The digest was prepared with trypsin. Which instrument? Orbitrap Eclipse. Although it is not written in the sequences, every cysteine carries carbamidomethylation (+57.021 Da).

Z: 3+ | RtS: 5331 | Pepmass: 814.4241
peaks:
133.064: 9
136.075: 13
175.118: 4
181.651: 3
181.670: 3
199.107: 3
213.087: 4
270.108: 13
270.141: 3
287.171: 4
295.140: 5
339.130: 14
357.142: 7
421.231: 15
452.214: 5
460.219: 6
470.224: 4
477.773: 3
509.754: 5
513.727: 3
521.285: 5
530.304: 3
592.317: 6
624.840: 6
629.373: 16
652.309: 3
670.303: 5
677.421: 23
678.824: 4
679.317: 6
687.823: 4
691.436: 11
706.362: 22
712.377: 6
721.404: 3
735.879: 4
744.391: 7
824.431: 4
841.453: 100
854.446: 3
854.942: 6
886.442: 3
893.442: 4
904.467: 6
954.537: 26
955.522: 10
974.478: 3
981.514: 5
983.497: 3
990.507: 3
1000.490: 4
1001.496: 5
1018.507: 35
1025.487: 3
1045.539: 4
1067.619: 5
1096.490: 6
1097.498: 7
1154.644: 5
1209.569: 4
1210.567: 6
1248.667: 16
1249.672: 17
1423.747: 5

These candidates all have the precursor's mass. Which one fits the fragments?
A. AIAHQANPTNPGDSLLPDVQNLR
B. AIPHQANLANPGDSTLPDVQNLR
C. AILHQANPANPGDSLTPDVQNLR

Choice A (AIAHQANPTNPGDSLLPDVQNLR).

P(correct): 99%
Fragment annotation: 841.453: y7 | 1018.507: b10 | 954.537: y8 | 706.362: b7 | 629.373: y5 | 421.231: y7^2+ | 270.108: int(PGD) | 744.391: y6 | 357.142: int(PGDS) | 904.467: b9 | 592.317: b6 | 679.317: b14-NH3^2+ | 712.377: y13^2+ | 1423.747: y13 | 1067.619: y9 | 1154.644: y10 | 509.754: b10^2+ | 521.285: b5 | 470.224: int(PGDSL) | 678.824: b14-H2O^2+ | 687.823: b14^2+ | 175.118: y1 | 213.087: int(PD) | 1000.490: b10-H2O | 824.431: y7-NH3 | 477.773: y8^2+ | 530.304: y4 | 199.107: int(PT) | 886.442: b9-H2O | 990.507: a10